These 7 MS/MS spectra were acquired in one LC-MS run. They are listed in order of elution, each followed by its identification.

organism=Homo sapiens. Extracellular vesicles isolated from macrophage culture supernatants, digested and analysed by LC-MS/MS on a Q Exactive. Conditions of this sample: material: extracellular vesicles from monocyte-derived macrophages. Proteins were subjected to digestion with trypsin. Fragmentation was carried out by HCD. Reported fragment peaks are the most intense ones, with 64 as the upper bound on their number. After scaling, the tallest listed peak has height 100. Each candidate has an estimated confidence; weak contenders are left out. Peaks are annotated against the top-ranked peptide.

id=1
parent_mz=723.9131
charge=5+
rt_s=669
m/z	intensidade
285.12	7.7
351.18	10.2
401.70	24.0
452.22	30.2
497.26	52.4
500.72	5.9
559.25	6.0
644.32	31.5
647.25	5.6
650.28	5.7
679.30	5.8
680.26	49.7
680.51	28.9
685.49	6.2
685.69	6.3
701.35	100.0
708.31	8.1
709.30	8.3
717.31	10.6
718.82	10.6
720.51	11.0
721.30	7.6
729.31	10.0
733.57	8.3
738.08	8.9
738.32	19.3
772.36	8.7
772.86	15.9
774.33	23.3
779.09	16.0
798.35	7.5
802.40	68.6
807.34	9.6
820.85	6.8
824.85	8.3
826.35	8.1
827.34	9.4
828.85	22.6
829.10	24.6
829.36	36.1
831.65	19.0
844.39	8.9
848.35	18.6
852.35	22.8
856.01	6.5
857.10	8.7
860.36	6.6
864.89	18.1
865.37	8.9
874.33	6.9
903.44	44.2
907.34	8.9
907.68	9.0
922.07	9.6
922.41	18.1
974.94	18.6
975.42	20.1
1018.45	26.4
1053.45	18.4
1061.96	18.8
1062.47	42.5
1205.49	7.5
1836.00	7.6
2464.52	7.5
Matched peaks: 497.26 -> y4, 644.32 -> y5 +F, 701.35 -> y6 +G, 351.18 -> y6²⁺, 802.40 -> y7 +T, 401.70 -> y7²⁺, 903.44 -> y8 +T, 452.22 -> y8²⁺, 772.36 -> y15²⁺, 864.89 -> y17²⁺ +GQ, 974.94 -> y19²⁺ +GY, 1018.45 -> y20²⁺ +S, 679.30 -> y20³⁺, 1061.96 -> y21²⁺ +S, 708.31 -> y21³⁺, 852.35 -> b8, 1053.45 -> y21-NH3²⁺, 285.12 -> b3-H2O, 772.86 -> y15²⁺ iso1, 1062.47 -> y21²⁺ iso1
Proposed peptides:
* SSQSNYGQHGSGSSQSSGYGQHGSSSGQTTGFGQHR picked at isotope +1 (confidence 90%)

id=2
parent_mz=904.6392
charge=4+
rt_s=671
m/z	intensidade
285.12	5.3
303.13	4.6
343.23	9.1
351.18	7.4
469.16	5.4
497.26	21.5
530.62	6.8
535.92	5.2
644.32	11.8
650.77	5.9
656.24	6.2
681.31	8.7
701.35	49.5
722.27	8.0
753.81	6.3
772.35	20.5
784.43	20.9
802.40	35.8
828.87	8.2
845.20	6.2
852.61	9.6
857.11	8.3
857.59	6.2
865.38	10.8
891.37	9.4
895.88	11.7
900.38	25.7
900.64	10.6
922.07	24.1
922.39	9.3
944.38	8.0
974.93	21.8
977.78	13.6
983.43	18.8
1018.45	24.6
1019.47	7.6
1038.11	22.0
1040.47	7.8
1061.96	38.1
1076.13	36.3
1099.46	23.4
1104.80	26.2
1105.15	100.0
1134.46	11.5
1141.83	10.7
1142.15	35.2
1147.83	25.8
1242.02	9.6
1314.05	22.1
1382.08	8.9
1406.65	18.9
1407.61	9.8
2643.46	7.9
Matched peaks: 497.26 -> y4, 644.32 -> y5 +F, 701.35 -> y6 +G, 351.18 -> y6²⁺, 802.40 -> y7 +T, 1406.65 -> y14, 772.35 -> y15²⁺ +H, 974.93 -> y19²⁺, 1018.45 -> y20²⁺ +S, 1061.96 -> y21²⁺ +S, 1382.08 -> y28²⁺, 983.43 -> y30³⁺ +GQ, 1104.80 -> y33³⁺ +SNY, 303.13 -> b3 +SSQ, 285.12 -> b3-H2O
Proposed peptides:
* SSQSNYGQHGSGSSQSSGYGQHGSSSGQTTGFGQHR picked at isotope +1 (confidence 85%)
* something unlisted (confidence 15%)

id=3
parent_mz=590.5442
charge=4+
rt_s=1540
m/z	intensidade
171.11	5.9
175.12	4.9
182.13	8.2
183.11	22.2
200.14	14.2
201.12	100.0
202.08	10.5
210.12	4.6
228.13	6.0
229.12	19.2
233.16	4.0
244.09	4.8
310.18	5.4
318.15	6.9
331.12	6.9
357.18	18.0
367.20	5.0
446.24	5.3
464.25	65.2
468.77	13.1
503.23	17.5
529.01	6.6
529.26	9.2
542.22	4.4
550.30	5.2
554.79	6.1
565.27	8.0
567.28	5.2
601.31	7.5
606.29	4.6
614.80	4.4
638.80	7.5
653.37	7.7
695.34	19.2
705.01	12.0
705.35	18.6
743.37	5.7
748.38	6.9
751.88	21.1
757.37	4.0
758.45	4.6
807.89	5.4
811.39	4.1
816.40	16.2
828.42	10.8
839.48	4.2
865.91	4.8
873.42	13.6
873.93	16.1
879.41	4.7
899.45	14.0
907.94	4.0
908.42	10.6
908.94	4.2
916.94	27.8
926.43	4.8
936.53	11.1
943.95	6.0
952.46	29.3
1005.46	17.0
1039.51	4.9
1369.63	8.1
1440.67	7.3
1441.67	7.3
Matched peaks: 310.18 -> y2 +YK, 367.20 -> y3 +G, 464.25 -> y4 +P, 601.31 -> y5 +H, 748.38 -> y6 +F, 1005.46 -> y8 +PC(+57.02), 503.23 -> y8²⁺, 638.80 -> y10²⁺ +RD, 695.34 -> y11²⁺ +L, 751.88 -> y12²⁺ +I, 816.40 -> y13²⁺ +E, 873.42 -> y14²⁺ +N, 916.94 -> y15²⁺ +S, 952.46 -> y16²⁺ +A, 229.12 -> b2 +DI, 357.18 -> b3 +Q, 446.24 -> y4-H2O, 743.37 -> y12-NH3²⁺, 807.89 -> y13-NH3²⁺, 907.94 -> y15-H2O²⁺, 943.95 -> y16-NH3²⁺, 201.12 -> a2, 171.11 -> int VA, 200.14 -> int QV-CO, 202.08 -> int SN, 228.13 -> int QV, 244.09 -> int NE, 318.15 -> int PGY, 331.12 -> int SNE, 542.22 -> int PC(+57.02)FH, 873.93 -> y14²⁺ iso1
Proposed peptides:
* DIQVASNEILRDPC(+57.02)FHPGYK (confidence 99%)

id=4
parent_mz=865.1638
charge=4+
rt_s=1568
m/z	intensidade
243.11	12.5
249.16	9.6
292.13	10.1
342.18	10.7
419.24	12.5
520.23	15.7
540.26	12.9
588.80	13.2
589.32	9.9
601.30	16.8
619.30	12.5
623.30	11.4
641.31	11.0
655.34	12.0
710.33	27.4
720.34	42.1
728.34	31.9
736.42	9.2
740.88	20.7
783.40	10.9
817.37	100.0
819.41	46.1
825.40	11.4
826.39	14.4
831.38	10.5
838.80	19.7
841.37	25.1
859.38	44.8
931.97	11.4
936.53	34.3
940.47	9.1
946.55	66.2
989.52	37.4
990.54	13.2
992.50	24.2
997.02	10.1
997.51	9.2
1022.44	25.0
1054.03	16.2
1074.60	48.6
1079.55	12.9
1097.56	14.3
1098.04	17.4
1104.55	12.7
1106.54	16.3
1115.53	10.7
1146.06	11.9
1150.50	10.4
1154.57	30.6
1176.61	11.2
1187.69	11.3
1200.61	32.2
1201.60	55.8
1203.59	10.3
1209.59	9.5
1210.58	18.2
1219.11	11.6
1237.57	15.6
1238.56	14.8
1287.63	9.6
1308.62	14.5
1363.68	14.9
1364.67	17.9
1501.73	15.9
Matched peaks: 520.23 -> y4, 619.30 -> y5 +V, 720.34 -> y6 +T, 819.41 -> y7 +V, 989.52 -> y9 +GI, 1104.55 -> y10 +N(+0.98), 1201.60 -> y11 +P, 601.30 -> y11²⁺, 1364.67 -> y12 +Y, 1501.73 -> y13 +H, 940.47 -> y16²⁺ +QIH, 997.02 -> y17²⁺ +I, 1054.03 -> y18²⁺ +N, 1097.56 -> y19²⁺ +S, 1154.57 -> y20²⁺ +N, 540.26 -> b5, 641.31 -> b6 +T, 728.34 -> b7 +S, 859.38 -> b8 +M, 1022.44 -> b9 +Y, 1150.50 -> b10 +Q, 931.97 -> y16-NH3²⁺, 1146.06 -> y20-NH3²⁺, 1209.59 -> y21-H2O²⁺, 623.30 -> b6-H2O, 710.33 -> b7-H2O, 841.37 -> b8-H2O, 831.38 -> a8, 243.11 -> int QN, 292.13 -> int YQ
Proposed peptides:
* HGMTLTSMYQNSNIQIHHYPN(+0.98)GIVTVNC(+57.02)AR (confidence 99%)

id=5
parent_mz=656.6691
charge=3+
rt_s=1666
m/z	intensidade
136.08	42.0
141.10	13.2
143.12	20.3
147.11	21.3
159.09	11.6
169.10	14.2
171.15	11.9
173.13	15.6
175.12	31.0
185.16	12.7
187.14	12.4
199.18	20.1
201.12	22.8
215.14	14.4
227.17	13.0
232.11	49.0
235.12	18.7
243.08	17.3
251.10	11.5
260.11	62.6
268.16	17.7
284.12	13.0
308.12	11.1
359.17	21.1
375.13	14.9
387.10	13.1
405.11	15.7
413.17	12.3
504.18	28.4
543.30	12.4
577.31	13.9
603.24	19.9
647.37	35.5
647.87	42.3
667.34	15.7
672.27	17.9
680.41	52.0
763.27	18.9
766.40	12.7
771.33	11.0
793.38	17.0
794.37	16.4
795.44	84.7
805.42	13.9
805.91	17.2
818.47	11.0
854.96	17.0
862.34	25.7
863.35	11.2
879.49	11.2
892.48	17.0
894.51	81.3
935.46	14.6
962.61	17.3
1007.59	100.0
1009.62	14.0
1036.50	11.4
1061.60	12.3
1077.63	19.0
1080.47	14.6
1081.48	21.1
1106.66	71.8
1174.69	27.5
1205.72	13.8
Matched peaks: 147.11 -> y1 +K, 680.41 -> y5, 795.44 -> y6 +D, 894.51 -> y7 +V, 1007.59 -> y8 +L, 1106.66 -> y9 +V, 1205.72 -> y10 +V, 805.42 -> y13²⁺ +EDC(+57.02), 854.96 -> y14²⁺ +V, 260.11 -> b2 +VC(+57.02), 359.17 -> b3 +V, 603.24 -> b5 +ED, 763.27 -> b6 +C(+57.02), 862.34 -> b7 +V, 232.11 -> a2, 187.14 -> int TI-CO, 215.14 -> int TI, 375.13 -> int DC(+57.02)V, 387.10 -> int EDC(+57.02)-H2O, 405.11 -> int EDC(+57.02), 504.18 -> int C(+57.02)VED, 136.08 -> imm(Y), 805.91 -> y13²⁺ iso1
Proposed peptides:
* VC(+57.02)VEDC(+57.02)VVLVDYTIRK (confidence 99%)

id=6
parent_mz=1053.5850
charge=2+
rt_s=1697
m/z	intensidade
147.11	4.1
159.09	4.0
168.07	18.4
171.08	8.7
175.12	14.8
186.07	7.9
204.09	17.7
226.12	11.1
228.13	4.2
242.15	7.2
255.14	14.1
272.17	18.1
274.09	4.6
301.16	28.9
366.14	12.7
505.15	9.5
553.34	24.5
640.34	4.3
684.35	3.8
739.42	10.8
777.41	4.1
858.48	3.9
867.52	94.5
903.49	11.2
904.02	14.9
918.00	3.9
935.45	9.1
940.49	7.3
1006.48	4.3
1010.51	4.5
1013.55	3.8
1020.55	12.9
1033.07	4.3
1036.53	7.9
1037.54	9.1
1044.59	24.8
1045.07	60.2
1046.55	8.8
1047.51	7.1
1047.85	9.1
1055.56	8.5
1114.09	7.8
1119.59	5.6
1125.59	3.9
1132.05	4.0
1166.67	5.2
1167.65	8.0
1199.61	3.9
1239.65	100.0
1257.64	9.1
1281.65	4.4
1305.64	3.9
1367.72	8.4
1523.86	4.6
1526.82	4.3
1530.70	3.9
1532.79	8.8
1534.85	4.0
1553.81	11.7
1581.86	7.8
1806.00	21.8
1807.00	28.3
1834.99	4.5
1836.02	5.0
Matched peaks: 175.12 -> y1 +R, 272.17 -> y2 +P, 553.34 -> y5 +PAL, 739.42 -> y6 +W, 867.52 -> y7 +K, 1166.67 -> y10 +IAD, 1523.86 -> y13 +PFL, 1806.00 -> y16 +PQG, 301.16 -> b3 +GSR, 940.49 -> b9, 1239.65 -> b12 +IAD, 1367.72 -> b13 +K, 1553.81 -> b14 +W, 777.41 -> b14²⁺, 1834.99 -> b17 +PAL, 918.00 -> b17²⁺, 255.14 -> y2-NH3, 1807.00 -> a17, 1044.59 -> parent-H2O²⁺, 1045.07 -> parent-NH3²⁺, 226.12 -> int PQ, 640.34 -> int PQGPFL, 159.09 -> imm(W)
Proposed peptides:
* GSRPQGPFLIADKWPALPR (confidence 90%)

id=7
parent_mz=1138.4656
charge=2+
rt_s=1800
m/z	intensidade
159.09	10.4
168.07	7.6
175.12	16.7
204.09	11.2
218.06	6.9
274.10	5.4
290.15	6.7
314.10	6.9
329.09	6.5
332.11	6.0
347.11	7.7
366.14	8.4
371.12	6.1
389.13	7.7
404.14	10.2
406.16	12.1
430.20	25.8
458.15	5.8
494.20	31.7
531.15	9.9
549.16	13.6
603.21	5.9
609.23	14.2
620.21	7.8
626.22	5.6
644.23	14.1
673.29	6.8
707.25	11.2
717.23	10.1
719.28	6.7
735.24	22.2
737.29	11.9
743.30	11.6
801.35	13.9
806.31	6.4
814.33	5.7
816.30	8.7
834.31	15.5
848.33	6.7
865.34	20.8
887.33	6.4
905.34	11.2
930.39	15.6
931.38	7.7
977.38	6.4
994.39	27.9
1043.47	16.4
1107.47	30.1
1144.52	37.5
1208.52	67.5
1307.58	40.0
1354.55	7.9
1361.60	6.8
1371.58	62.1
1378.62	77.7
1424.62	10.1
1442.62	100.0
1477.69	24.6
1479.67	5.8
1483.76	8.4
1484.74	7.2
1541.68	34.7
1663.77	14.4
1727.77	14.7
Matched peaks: 175.12 -> y1 +R, 290.15 -> y2 +D, 494.20 -> y4 +GM(+15.99), 609.23 -> y5 +D, 737.29 -> y6 +Q, 865.34 -> y7 +Q, 994.39 -> y8 +E, 1107.47 -> y9 +L, 1208.52 -> y10 +T, 1371.58 -> y11 +Y, 1442.62 -> y12 +A, 1541.68 -> y13 +V, 1727.77 -> y14 +W, 332.11 -> b3 +DSE, 389.13 -> b4 +G, 549.16 -> b5 +C(+57.02), 735.24 -> b6 +W, 834.31 -> b7 +V, 905.34 -> b8 +A, 430.20 -> y4-CH4SO, 673.29 -> y6-CH4SO, 719.28 -> y6-H2O, 801.35 -> y7-CH4SO, 848.33 -> y7-NH3, 930.39 -> y8-CH4SO, 1043.47 -> y9-CH4SO, 1144.52 -> y10-CH4SO, 1307.58 -> y11-CH4SO, 1354.55 -> y11-NH3, 1378.62 -> y12-CH4SO, 1424.62 -> y12-H2O, 1477.69 -> y13-CH4SO, 1663.77 -> y14-CH4SO, 314.10 -> b3-H2O, 371.12 -> b4-H2O, 531.15 -> b5-H2O, 717.23 -> b6-H2O, 816.30 -> b7-H2O, 887.33 -> b8-H2O, 707.25 -> a6, 806.31 -> a7, 218.06 -> int GC(+57.02), 404.14 -> int GC(+57.02)W, 159.09 -> imm(W)
Proposed peptides:
* DSEGC(+57.02)WVAYTLEQQDGM(+15.99)DR (confidence 99%)